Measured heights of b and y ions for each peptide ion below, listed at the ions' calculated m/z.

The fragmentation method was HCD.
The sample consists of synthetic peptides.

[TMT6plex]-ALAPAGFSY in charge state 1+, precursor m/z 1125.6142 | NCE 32
269.113 4 y2+
301.207 30 b1+
414.291 70 b2+
485.328 100 b3+
582.381 6 b4+
641.293 22 y6+
653.418 15 b5+
710.440 16 b6+
712.330 6 y7+
857.508 12 b7+
944.540 7 b8+

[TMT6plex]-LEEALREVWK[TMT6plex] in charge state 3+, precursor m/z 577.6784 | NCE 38
281.681 6 y2++
343.254 28 b1+
376.276 83 y1+
471.285 36 b6++
472.297 45 b2+
473.787 6 y5++
535.806 15 b7++
562.355 100 y2+
565.848 43 y7++
585.340 11 b8++
601.339 53 b3+
630.369 19 y8++
661.423 34 y3+
672.377 66 b4+
678.380 11 b9++
694.890 19 y9++
785.461 25 b5+
790.466 64 y4+

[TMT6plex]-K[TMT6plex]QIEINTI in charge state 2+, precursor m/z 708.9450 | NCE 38
132.102 2 y1+
233.150 7 y2+
347.193 1 y3+
479.310 100 b4++
535.852 29 b5++
587.428 7 b1+
592.874 60 b6++
643.398 14 b7++
715.487 6 b2+
828.571 4 b3+
957.613 14 b4+
1070.697 3 b5+
1184.740 3 b6+

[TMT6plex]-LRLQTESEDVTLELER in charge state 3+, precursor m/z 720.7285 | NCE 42
175.119 89 y1+
250.181 19 b2++
304.162 9 y2+
306.723 2 b3++
343.254 37 b1+
370.753 5 b4++
417.246 23 y3+
421.276 4 b5++
485.798 13 b6++
499.355 6 b2+
529.314 9 b7++
546.288 13 y4+
593.835 15 b8++
612.439 17 b3+
651.349 100 b9++
659.372 14 y5+
700.883 5 b10++
740.498 5 b4+
751.407 2 b11++
760.420 19 y6+
859.488 18 y7+
970.588 4 b6+
974.515 5 y8+
1057.620 3 b7+
1103.558 4 y9+
1186.663 2 b8+
1190.590 5 y10+
1301.690 21 b9+
1319.633 3 y11+

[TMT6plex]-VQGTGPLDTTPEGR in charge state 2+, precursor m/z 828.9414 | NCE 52
175.119 56 y1+
232.140 100 y2+
329.239 78 b1+
361.183 3 y3+
457.297 32 b2+
458.236 21 y4+
514.319 16 b3+
559.283 4 y5+
615.366 11 b4+
660.331 11 y6+
672.388 27 b5+
769.441 1 b6+
775.358 1 y7+
882.525 1 b7+
997.552 2 b8+

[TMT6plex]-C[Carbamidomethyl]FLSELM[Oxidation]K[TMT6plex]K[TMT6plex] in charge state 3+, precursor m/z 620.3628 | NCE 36
367.270 31 y2++
376.276 100 y1+
390.201 74 b1+
440.788 6 y3++
497.330 13 y4++
537.269 48 b2+
561.852 3 y5++
605.367 13 y6++
650.353 44 b3+
661.910 8 y7++
733.534 13 y2+
735.444 15 y8++
737.385 25 b4+
742.406 20 b8++
866.428 55 b5+
979.512 26 b6+
1483.805 27 b8+

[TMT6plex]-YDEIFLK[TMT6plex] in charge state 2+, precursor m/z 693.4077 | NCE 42
376.276 74 y1+
393.234 25 b1+
489.360 39 y2+
508.260 93 b2+
636.428 37 y3+
637.303 100 b3+
749.512 8 y4+
750.387 40 b4+
878.555 8 y5+
897.456 25 b5+
993.582 6 y6+
1010.540 6 b6+

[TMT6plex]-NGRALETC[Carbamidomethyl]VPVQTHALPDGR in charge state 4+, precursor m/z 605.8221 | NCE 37
175.119 6 y1+
232.140 98 y2+
279.172 3 b3++
314.690 1 b4++
344.213 1 b1+
347.167 1 y3+
383.204 20 y7++
433.728 5 y8++
435.753 8 b6++
444.220 37 y4+
486.277 8 b7++
497.757 2 y9++
547.291 2 y10++
557.304 34 y5+
566.293 60 b8++
595.817 5 y11++
598.316 15 b14+++
615.827 100 b9++
621.995 17 b15+++
628.341 58 y6+
645.352 2 y12++
659.689 7 b16+++
664.353 18 b10++
713.887 43 b11++
730.383 8 b18+++
765.400 20 y7+
777.917 33 b12++
828.440 23 b13++
866.448 13 y8+
870.500 1 b6+
994.506 5 y9+
1093.575 1 y10+
1131.578 2 b8+
1190.628 3 y11+
1230.646 6 b9+

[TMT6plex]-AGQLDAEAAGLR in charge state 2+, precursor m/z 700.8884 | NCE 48
175.119 100 y1+
288.203 8 y2+
301.207 36 b1+
345.224 11 y3+
358.229 26 b2+
416.262 10 y4+
486.287 53 b3+
487.299 42 y5+
599.371 11 b4+
616.341 2 y6+
687.378 41 y7+
714.398 52 b5+
785.435 18 b6+
802.405 5 y8+
914.478 14 b7+
915.489 6 y9+
985.515 5 b8+
1056.552 2 b9+
1100.569 3 y11+
1113.574 1 b10+